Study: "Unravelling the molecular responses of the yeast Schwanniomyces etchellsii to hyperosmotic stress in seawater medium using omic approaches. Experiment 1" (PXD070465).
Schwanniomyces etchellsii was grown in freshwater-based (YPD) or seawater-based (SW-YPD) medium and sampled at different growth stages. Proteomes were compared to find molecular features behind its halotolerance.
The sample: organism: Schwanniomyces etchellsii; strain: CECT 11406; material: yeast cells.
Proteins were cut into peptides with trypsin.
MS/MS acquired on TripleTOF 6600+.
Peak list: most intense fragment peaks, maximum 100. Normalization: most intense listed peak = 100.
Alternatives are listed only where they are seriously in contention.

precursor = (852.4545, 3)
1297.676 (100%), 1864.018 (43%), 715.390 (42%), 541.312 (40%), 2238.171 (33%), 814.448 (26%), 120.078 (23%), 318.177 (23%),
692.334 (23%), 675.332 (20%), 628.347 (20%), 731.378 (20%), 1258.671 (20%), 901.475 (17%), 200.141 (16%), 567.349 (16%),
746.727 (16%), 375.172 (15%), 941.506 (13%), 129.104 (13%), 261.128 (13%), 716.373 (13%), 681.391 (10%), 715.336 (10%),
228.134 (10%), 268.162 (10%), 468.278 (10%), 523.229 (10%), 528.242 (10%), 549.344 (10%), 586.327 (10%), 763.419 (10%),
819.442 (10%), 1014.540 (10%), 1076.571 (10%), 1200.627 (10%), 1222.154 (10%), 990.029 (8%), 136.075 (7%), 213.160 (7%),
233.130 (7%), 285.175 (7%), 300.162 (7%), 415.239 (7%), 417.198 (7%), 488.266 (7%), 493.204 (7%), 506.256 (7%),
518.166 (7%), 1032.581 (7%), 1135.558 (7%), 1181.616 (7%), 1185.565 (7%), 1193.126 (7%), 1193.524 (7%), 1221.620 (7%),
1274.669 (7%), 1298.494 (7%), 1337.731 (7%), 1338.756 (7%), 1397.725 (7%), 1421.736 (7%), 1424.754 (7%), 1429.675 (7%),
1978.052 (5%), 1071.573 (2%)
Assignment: IGFPYNPELKVPEGLSVSSPAPTR
Confidence in the match: firm
Mods: none; Molecular formula: C117H183N29O35; Explained intensity: 53%; Cleavages seen: 14 of 23
Peak identities: y5 = 541.312, y6 = 628.347, y8 = 814.448, y9 = 901.475, y10 = 1014.540, y11 = 1071.573, y12 = 1200.627, y13 = 1297.676, y18 = 1864.018, y19 = 1978.052, y21 = 2238.171, y21^3 = 746.727, y22^2 = 1193.126, y23^2 = 1221.620, b3 = 318.177, b4 = 415.239, b6 = 692.334, b11 = 1258.671, b12-H2O = 1337.731, b15-NH3^2 = 819.442, int PELK = 468.278, int PELKV = 567.349, imm F = 120.078, imm Y = 136.075